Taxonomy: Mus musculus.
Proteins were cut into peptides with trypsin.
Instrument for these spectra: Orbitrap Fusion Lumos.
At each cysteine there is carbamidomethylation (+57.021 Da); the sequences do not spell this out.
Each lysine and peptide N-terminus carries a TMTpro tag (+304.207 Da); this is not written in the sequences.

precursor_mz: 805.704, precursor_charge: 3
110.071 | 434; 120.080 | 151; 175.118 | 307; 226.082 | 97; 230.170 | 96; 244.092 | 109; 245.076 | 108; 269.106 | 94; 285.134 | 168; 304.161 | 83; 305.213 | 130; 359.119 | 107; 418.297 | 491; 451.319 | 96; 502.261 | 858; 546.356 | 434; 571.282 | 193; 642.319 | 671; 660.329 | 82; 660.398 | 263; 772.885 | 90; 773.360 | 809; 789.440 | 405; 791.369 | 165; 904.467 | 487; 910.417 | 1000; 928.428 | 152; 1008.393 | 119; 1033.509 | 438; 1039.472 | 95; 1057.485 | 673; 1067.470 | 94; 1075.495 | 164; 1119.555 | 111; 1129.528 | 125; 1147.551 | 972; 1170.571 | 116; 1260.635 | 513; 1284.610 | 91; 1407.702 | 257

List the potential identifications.
LQNEDENIFHMAS[Phospho]PTER [high]

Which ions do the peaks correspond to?
110.071 -> immonium H, 120.080 -> immonium F, 175.118 -> y1, 226.082 -> internal-NE-H2O, 244.092 -> internal-NE, 245.076 -> internal-ED, 269.106 -> internal-HM, 285.134 -> internal-FH, 304.161 -> y2, 305.213 -> whole tag, 359.119 -> internal-NED, 418.297 -> b1, 502.261 -> y4, 546.356 -> b2, 571.282 -> y5-H3PO4, 642.319 -> y6-H3PO4, 660.398 -> b3, 772.885 -> b10++, 773.360 -> y7-H3PO4, 789.440 -> b4, 904.467 -> b5, 910.417 -> y8-H3PO4, 1008.393 -> y8, 1033.509 -> b6, 1057.485 -> y9-H3PO4, 1119.555 -> a7, 1147.551 -> b7, 1170.571 -> y10-H3PO4, 1260.635 -> b8, 1284.610 -> y11-H3PO4, 1407.702 -> b9

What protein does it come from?
BCLAF1 and THRAP3 family member 3 (Bclaf3, A2AG58), residues 580 to 596.

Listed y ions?
y1, y2, y4 and y8.

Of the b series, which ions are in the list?
b1, b2, b3, b4, b5, b6, b7, b8, b9 and b10.